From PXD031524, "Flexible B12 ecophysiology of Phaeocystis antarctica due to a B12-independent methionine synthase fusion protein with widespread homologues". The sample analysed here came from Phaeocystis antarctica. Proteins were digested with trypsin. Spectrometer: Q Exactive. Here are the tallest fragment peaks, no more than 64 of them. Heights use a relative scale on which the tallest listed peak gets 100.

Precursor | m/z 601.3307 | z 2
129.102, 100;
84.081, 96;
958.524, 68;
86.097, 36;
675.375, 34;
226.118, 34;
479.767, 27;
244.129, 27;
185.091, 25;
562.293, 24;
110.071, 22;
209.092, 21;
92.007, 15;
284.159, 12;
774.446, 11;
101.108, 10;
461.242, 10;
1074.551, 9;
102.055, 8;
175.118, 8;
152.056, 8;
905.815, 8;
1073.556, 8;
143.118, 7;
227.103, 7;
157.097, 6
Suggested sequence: KDPSVITNTAR [very high, 99%]
Modified residues: none
Molecular formula: C50H88N16O18
Mass error: +0.5 ppm
Residues whose order the peaks leave open: P3-S4, N8-A10
Ion assignments: 84.081 = Imm-K-NH3, 86.097 = Imm-L/I, 101.108 = a1, 157.097 = int(PS-CO), 175.118 = y1, 185.091 = int(PS), 226.118 = b2-H2O, 227.103 = b2-NH3, 244.129 = b2, 284.159 = int(PSV), 461.242 = y4, 479.767 = y9++, 562.293 = y5, 675.375 = y6, 774.446 = y7, 958.524 = y9, 1073.556 = y10, 1074.551 = y10 isotope